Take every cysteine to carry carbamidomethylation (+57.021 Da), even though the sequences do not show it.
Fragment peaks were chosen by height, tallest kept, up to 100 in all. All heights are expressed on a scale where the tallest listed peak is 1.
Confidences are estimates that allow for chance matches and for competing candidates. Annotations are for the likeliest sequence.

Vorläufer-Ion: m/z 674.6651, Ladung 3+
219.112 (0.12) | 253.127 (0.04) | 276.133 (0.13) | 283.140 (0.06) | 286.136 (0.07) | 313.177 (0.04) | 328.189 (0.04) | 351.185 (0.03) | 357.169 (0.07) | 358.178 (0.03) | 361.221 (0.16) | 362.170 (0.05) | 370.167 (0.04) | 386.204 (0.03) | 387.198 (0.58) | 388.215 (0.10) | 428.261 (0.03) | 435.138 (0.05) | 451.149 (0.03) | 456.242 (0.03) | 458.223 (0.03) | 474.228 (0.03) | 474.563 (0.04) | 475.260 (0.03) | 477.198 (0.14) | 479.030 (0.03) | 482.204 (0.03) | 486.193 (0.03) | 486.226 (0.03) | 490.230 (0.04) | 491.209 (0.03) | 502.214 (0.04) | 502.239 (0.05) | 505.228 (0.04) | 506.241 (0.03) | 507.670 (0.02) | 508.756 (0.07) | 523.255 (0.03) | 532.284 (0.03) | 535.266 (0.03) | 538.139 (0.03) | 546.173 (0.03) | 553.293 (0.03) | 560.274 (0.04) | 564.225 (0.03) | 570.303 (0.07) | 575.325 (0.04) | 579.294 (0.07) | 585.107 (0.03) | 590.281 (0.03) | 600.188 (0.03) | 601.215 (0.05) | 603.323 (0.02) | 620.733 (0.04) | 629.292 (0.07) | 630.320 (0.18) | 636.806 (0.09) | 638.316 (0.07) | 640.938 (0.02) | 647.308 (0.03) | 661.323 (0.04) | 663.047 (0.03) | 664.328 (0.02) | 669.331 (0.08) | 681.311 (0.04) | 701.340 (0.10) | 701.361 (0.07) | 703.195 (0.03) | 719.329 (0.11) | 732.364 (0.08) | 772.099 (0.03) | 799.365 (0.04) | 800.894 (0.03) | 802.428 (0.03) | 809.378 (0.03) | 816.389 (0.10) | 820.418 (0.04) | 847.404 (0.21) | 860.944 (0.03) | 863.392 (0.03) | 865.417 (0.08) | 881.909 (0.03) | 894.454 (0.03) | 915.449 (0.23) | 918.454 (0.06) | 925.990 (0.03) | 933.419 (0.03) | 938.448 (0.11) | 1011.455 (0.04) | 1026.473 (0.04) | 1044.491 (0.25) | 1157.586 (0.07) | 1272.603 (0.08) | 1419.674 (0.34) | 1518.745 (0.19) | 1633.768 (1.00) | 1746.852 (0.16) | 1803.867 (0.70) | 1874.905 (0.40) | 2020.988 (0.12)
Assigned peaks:
- y3+, 387.198
- y5+, 630.320
- y6+, 701.361
- y6++, 351.185
- y7+, 816.389
- y8+, 915.449
- y8++, 458.223
- y9+, 1044.491
- y10+, 1157.586
- y10++, 579.294
- y11+, 1272.603
- y11++, 636.806
- y12+, 1419.674
- y13+, 1518.745
- y14+, 1633.768
- y15+, 1746.852
- y16+, 1803.867
- y17+, 1874.905
- b2+, 219.112
- b3+, 276.133
- b6+, 603.323
- b8+, 865.417
- y3-NH3+, 370.167
- y7-NH3+, 799.365
- y9-H2O+, 1026.473
- y12-H2O++, 701.340
- b5-H2O+, 486.226
- b7-H2O+, 732.364
- b8-H2O+, 847.404
- b15-H2O++, 809.378
- internal-IDV, 328.189
- internal-DVF, 362.170
- internal-DVFD, 477.198
- internal-FDIE, 505.228
Likeliest peptide: FAGIDVFDIEVDAKDPDR
Probability: 99%
Other possibilities: none
Modified residues: none
Theoretical neutral mass: 2020.9742 Da
Precursor error: -0.4 ppm
Share of listed intensity explained: 66%
Cleavages seen: 14 of 17
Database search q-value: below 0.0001
Source protein: NADP-dependent malic enzyme (CCNA_02704, A0A0H3CCV7)
Taxon: Caulobacter vibrioides

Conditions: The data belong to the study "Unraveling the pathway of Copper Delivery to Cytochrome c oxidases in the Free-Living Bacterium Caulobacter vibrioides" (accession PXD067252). Derived from Caulobacter vibrioides NA1000. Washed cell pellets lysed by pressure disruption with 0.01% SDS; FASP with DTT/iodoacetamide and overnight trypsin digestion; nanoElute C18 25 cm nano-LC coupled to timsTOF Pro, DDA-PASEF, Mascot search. Peptides were generated by digestion with trypsin. The mass spectrometer used for acquisition was timsTOF Pro.